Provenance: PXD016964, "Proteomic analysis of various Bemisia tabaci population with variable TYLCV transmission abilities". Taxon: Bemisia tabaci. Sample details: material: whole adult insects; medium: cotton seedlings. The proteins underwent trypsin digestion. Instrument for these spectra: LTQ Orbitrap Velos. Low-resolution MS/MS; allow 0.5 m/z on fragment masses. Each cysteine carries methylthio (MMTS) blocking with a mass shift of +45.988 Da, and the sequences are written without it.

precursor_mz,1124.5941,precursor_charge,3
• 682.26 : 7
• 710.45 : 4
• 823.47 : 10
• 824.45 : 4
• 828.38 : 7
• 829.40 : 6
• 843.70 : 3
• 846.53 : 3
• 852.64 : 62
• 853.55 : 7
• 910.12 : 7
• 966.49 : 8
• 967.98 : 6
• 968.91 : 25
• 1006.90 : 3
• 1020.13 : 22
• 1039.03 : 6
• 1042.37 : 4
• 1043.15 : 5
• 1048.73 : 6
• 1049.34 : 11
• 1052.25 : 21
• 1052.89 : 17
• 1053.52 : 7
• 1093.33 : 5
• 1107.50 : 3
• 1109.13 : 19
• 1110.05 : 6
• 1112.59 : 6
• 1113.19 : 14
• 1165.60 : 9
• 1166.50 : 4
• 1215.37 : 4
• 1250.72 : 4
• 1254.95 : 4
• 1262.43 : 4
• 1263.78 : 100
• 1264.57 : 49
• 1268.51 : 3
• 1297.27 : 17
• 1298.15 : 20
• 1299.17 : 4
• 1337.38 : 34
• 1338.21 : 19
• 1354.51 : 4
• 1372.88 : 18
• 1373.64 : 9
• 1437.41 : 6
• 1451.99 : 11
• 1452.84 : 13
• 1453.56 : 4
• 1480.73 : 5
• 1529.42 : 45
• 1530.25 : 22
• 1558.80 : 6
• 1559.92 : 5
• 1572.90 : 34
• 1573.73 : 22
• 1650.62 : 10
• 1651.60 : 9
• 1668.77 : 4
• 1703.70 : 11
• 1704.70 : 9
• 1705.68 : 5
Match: QVSPSEAFPVLLGDIDPSGNLNANILHLVGER, near certain
Chemical formula: C149H239N41O48
Monoisotopic mass: 3370.7521 Da
Precursor error: +2.5 ppm
Intensity explained: 55%
Cleavages seen: 16 of 31
Residues the ladder does not order: Q1-V2, G13-D14, P17-I25, H27-R32
Peak annotations: [(682.26, "b7-NH3"), (710.45, "y6"), (823.47, "y7"), (824.45, "y7 isotope"), (828.38, "b8-H2O"), (846.53, "b8"), (852.64, "y16²⁺"), (910.12, "y17²⁺"), (966.49, "y18²⁺"), (1020.13, "y29³⁺"), (1042.37, "b10"), (1052.89, "y20²⁺"), (1109.13, "y21²⁺"), (1165.60, "y22²⁺"), (1215.37, "y23²⁺"), (1250.72, "b12-H2O"), (1263.78, "y24²⁺"), (1268.51, "b12"), (1337.38, "y25²⁺"), (1372.88, "y26²⁺"), (1437.41, "y27²⁺"), (1480.73, "y28²⁺"), (1529.42, "y29²⁺"), (1572.90, "y30²⁺"), (1668.77, "b16"), (1703.70, "y16"), (1704.70, "y16 isotope")]